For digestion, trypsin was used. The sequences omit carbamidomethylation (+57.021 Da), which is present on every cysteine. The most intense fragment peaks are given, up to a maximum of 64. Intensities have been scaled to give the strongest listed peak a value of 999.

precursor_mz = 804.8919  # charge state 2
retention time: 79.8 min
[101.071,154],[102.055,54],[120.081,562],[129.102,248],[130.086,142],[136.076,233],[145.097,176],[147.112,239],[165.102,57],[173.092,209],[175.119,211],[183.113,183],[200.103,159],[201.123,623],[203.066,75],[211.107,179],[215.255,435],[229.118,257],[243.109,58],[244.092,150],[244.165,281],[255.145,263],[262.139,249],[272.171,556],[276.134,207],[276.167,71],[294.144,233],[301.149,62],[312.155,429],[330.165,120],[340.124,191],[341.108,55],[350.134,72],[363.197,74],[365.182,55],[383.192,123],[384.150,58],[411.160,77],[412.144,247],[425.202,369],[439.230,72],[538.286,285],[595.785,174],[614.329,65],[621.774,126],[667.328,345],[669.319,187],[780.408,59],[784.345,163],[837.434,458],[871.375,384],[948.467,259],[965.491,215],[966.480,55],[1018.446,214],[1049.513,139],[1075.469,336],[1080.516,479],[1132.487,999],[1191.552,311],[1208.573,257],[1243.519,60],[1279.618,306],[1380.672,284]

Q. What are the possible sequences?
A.
1) EVTAQDQGIELYDK | secure, 99%

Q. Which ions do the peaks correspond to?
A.
* 101.071 = immonium Q
* 102.055 = a1+
* 129.102 = y1-H2O+
* 130.086 = y1-NH3+
* 136.076 = immonium Y
* 145.097 = TA-CO internal
* 147.112 = y1+
* 173.092 = TA internal
* 200.103 = AQ internal
* 201.123 = a2+
* 211.107 = b2-H2O+
* 229.118 = b2+
* 244.092 = QD internal
* 262.139 = y2+
* 301.149 = TAQ internal
* 312.155 = b3-H2O+
* 330.165 = b3+
* 383.192 = b4-H2O+
* 425.202 = y3+
* 538.286 = y4+
* 595.785 = y10-H2O++
* 667.328 = y5+
* 780.408 = y6+
* 837.434 = y7+
* 948.467 = y8-NH3+
* 965.491 = y8+
* 1080.516 = y9+
* 1191.552 = y10-NH3+
* 1208.573 = y10+
* 1279.618 = y11+
* 1380.672 = y12+

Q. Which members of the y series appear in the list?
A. y1, y2, y3, y4, y5, y6, y7, y8, y9, y10, y11 and y12.

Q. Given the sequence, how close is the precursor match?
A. The m/z calculates to 804.8912, so the error is +0.8 ppm.

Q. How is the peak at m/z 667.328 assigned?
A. Identity of m/z 667.328: y5+ - the last 5 residues (ELYDK), charge 1+.